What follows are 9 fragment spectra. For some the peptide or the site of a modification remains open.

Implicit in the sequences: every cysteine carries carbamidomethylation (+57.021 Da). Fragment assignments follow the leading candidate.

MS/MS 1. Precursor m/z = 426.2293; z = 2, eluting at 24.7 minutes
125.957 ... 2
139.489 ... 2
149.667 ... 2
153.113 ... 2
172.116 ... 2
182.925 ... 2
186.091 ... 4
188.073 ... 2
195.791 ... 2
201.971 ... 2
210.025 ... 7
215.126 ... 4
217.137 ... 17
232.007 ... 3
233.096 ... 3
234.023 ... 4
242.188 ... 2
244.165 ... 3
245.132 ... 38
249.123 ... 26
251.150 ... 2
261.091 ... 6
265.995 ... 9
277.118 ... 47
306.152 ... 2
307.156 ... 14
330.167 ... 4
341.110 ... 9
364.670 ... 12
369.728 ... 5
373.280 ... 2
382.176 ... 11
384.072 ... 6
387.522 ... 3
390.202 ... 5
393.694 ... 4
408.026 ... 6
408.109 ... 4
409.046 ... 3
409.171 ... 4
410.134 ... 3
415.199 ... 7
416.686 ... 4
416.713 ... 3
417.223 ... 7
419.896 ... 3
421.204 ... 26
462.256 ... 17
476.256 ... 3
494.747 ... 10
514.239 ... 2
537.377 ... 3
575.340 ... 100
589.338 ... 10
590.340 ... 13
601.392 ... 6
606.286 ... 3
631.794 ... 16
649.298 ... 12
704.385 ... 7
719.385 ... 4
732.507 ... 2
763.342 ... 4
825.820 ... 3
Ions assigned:
y4+ 462.256
y5+ +L 575.340
y6+ +E 704.385
b2+ +FE 277.118
b3+ +L 390.202
a2+ 249.123
p-H2O++ 417.223
internal-ELS 330.167
Match: FELSVEK, 0.60

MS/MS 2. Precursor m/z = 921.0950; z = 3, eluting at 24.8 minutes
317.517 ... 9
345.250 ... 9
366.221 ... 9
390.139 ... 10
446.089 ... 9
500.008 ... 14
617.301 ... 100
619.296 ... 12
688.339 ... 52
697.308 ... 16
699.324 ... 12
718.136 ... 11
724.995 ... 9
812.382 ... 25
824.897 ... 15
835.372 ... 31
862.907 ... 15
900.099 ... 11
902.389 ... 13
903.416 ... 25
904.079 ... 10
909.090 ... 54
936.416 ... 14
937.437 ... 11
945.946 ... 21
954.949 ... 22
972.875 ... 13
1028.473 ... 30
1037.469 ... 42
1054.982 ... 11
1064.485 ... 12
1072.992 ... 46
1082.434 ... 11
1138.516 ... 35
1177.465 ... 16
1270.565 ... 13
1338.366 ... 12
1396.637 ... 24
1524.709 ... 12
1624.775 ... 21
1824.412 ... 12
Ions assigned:
y6+ 617.301
y7+ +A 688.339
y8+ +M[Oxidation] 835.372
y9+ +T 936.416
y10+ +T 1037.469
y11+ +T 1138.516
y12++ +V 619.296
b15+ 1396.637
Match: TGGLGASYSTSSNNVQVTTTM[Oxidation]APSSNGR, 0.90

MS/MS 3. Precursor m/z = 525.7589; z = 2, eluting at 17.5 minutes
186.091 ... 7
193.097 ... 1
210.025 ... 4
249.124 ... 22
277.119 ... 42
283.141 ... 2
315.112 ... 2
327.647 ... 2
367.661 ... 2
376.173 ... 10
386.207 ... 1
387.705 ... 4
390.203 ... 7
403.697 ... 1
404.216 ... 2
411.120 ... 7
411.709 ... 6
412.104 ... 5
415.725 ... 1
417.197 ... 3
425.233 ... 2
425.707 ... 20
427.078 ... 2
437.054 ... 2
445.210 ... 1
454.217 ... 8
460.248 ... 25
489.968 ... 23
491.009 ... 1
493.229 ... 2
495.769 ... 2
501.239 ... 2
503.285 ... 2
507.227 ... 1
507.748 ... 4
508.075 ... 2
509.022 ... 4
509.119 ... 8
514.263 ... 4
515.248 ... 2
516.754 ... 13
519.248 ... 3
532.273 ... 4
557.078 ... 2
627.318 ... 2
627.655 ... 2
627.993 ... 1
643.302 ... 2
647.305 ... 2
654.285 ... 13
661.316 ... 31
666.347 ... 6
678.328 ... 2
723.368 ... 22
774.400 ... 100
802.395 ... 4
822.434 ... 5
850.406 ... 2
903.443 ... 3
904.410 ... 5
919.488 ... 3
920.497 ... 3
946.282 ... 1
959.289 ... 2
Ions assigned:
y3+ +QEK 404.216
y4+ +Q 532.273
y5+ +E 661.316
y6+ +I 774.400
y6++ 387.705
y7+ +E 903.443
b2+ +FE 277.119
b3+ +I 390.203
b4+ +E 519.248
b5+ +Q 647.305
b7+ +QE 904.410
y3-H2O+ 386.207
y4-H2O+ 514.263
y4-NH3+ 515.248
y5-H2O+ 643.302
b4-H2O+ 501.239
a2+ 249.124
p-H2O++ 516.754
Match: FEIEQQEK, 0.99

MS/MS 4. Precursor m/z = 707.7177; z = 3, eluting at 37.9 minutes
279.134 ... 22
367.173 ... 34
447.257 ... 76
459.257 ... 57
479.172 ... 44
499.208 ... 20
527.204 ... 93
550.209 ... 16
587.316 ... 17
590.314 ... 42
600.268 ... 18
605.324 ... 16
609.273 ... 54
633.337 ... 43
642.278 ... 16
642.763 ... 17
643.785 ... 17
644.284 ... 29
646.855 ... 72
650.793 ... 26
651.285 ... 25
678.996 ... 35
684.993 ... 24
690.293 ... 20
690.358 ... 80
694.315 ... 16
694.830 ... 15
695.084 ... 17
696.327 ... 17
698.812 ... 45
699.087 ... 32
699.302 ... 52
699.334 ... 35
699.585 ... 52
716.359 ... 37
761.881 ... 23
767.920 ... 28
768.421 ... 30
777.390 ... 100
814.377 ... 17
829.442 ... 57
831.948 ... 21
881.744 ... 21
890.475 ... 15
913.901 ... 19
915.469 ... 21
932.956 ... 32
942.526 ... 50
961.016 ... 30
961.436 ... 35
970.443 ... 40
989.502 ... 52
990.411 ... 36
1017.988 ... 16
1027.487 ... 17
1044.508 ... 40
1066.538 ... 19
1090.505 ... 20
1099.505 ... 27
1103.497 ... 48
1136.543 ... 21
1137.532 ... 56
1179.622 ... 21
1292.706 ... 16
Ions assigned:
y4+ 459.257
y5+ +Q 587.316
y6+ +E 716.359
y7+ +L 829.442
y8+ +L 942.526
y16++ 961.016
b9+ 1066.538
b10+ +I 1179.622
b10++ 590.314
b11+ +L 1292.706
b11++ 646.855
b13++ +LE 767.920
b14++ +Q 831.948
y6-NH3+ 699.334
b13++ M+1 768.421
Match: SIIEIMHNQILLEQPQSK, 0.90

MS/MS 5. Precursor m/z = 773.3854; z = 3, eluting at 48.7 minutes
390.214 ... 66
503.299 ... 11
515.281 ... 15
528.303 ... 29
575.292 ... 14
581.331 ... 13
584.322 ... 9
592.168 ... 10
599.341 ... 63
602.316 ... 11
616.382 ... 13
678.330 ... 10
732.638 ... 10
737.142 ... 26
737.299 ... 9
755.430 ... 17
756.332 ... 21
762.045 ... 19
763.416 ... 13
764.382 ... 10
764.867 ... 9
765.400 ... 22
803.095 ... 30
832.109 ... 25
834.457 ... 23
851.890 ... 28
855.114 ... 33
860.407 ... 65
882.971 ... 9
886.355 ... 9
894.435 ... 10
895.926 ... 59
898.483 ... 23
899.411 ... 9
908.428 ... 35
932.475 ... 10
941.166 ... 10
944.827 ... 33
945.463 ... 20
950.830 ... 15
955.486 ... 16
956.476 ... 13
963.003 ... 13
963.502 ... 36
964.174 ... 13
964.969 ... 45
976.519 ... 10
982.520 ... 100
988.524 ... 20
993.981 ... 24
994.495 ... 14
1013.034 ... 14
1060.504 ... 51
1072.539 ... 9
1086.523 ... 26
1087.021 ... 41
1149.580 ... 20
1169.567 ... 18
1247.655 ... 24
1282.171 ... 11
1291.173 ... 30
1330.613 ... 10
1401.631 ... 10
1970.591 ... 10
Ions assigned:
y3+ +GWK 390.214
y4+ +L 503.299
y5+ +L 616.382
y6+ +M[Oxidation] 763.416
y7+ +A 834.457
y8+ +E 963.502
y9+ +W 1149.580
y9++ 575.292
y14++ 860.407
y15++ +A 895.926
y16++ +V 945.463
y18++ +TE 1060.504
b5+ 528.303
b6+ +A 599.341
b11+ 1169.567
y14-NH3++ 851.890
b6-H2O+ 581.331
Match: VVTEVAPTDEQWEAM[Oxidation]LLGWK, 0.99

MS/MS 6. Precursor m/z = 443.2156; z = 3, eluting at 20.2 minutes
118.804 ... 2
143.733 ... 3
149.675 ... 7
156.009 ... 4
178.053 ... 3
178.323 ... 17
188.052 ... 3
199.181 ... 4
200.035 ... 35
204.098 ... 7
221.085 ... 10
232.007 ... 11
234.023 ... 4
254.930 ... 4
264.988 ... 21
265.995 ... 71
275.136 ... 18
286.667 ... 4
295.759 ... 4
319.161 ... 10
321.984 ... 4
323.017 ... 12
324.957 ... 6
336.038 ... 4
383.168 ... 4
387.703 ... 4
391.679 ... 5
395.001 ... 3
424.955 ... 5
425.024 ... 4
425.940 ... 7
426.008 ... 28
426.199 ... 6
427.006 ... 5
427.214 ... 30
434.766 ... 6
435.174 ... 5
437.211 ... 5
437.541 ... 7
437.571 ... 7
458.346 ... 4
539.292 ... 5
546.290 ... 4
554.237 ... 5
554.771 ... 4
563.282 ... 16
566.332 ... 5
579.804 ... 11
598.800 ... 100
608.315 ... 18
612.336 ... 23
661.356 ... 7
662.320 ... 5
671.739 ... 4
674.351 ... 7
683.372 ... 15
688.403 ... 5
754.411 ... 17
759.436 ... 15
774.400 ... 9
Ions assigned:
y3+ +GDK 319.161
y5+ +NL 546.290
y7+ +ID 774.400
y7++ 387.703
y10++ +DHV 563.282
y11++ +A 598.800
b5+ 554.237
b7++ +ID 391.679
y10-NH3++ 554.771
p-H2O+++ 437.211
p-NH3+++ 437.541
Match: MADHVIDNLGDK, 0.90

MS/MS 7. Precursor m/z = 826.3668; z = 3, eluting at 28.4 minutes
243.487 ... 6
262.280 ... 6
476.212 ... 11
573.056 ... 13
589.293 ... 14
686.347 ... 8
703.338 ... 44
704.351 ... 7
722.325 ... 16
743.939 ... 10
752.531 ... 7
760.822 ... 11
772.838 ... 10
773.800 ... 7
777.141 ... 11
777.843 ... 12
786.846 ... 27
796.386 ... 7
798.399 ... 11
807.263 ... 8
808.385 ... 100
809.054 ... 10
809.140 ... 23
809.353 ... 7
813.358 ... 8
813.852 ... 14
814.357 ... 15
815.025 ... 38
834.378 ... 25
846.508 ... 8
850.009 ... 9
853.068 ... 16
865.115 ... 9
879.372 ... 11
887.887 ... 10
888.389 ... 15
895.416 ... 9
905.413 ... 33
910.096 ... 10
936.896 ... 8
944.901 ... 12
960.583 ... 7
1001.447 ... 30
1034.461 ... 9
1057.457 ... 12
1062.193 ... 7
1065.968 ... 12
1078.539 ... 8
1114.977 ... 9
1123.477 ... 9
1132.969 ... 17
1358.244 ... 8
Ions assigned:
y4+ 476.212
y5+ +L 589.293
y6+ +N 703.338
y7+ +M 834.378
y8+ +A 905.413
y9+ +E 1034.461
y19++ 1132.969
b12++ 722.325
b13++ +E 786.846
b15++ +AM 887.887
b16++ +N 944.901
b17++ +L 1001.447
b18++ +E 1065.968
b19++ +D 1123.477
y8-NH3+ 888.389
b13-H2O++ 777.843
b14-H2O++ 813.358
b14-NH3++ 813.852
b15-NH3++ 879.372
b18-NH3++ 1057.457
b19-NH3++ 1114.977
b14-NH3++ M+1 814.357
Match: IVEIYHQEDDNSEAMNLEDGR, 0.60 / IVEIYHQEDDNSEAMNIEDGR, 0.30
These differ only by I and L, which have the same mass.

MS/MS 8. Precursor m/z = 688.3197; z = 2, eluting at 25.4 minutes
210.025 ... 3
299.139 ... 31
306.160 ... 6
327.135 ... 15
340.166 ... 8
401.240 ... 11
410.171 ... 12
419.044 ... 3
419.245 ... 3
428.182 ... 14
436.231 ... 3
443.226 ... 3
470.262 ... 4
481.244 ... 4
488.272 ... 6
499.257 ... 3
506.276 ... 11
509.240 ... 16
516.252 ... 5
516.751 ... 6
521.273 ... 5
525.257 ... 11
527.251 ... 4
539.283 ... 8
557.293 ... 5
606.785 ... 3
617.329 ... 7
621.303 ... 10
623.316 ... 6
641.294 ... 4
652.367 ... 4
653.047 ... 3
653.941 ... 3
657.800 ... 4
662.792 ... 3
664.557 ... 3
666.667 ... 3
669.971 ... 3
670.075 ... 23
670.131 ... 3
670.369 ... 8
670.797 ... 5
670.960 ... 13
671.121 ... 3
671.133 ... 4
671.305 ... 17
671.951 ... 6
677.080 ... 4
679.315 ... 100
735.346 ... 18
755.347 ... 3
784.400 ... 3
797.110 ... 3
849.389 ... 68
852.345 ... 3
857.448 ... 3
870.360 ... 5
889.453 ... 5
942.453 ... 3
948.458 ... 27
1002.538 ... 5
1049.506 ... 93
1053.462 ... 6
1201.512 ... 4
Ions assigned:
y2+ +MR 306.160
y3+ +I 419.245
y4+ +S 506.276
y5+ +D 621.303
y6+ +N 735.346
y7+ +N 849.389
y8+ +V 948.458
y9+ +T 1049.506
y9++ 525.257
y10++ +Y 606.785
b2+ +YY 327.135
b3+ +T 428.182
b4+ +V 527.251
b5+ +N 641.294
b7+ +ND 870.360
b10+ +SIM 1201.512
y9-H2O++ 516.252
b3-H2O+ 410.171
b4-H2O+ 509.240
b7-H2O+ 852.345
b9-NH3+ 1053.462
a2+ 299.139
a4+ 499.257
p-H2O++ 679.315
Match: YYTVNNDSIMR, 0.99

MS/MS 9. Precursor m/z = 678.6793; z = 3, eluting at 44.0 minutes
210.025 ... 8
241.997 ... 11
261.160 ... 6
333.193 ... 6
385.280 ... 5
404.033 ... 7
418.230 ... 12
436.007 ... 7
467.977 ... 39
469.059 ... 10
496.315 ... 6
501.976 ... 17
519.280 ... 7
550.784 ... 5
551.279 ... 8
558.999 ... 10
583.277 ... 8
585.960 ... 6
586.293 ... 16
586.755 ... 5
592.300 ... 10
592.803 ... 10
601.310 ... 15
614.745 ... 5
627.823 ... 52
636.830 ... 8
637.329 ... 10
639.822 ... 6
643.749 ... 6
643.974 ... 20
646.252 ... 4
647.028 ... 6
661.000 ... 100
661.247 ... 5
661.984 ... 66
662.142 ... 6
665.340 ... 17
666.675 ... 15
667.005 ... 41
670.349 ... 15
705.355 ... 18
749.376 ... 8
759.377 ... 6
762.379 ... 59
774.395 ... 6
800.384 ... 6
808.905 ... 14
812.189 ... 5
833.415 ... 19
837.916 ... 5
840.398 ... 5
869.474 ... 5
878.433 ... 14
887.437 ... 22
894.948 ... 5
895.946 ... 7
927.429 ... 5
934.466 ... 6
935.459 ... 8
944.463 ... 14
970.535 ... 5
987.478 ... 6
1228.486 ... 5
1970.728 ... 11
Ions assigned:
y4+ 418.230
y5+ +T 519.280
y6+ +W 705.355
y7+ +G 762.379
y8+ +A 833.415
y9+ +T 934.466
y15++ 774.395
y17++ +PE 887.437
b2+ +FL 261.160
b9+ 987.478
y17-H2O++ 878.433
y18-NH3++ 935.459
Match: FLPEDGSLQLTAGWTGDVK, 0.99

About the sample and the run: Source species: Staphylococcus aureus. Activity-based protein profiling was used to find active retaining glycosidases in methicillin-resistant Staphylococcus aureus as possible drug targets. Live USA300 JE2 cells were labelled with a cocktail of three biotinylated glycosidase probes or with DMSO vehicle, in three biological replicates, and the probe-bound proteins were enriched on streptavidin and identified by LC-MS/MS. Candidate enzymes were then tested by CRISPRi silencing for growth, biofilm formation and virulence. Live cells labelled with biotinylated probes (2 µM) or DMSO, lysed in RIPA, streptavidin enrichment, on-bead trypsin digestion, C18 cleanup; nanoLC C18 60 min gradient, Orbitrap Exploris 480 DDA Top20; Proteome Discoverer 2.5. The sample: strain: USA300 JE2; material: cells; medium: tryptic soy agar with 100 mM MgCl2; time: 24 h growth; extract: streptavidin enrichment of probe-labelled proteins. Digest: trypsin. Peptide fragmentation: CID.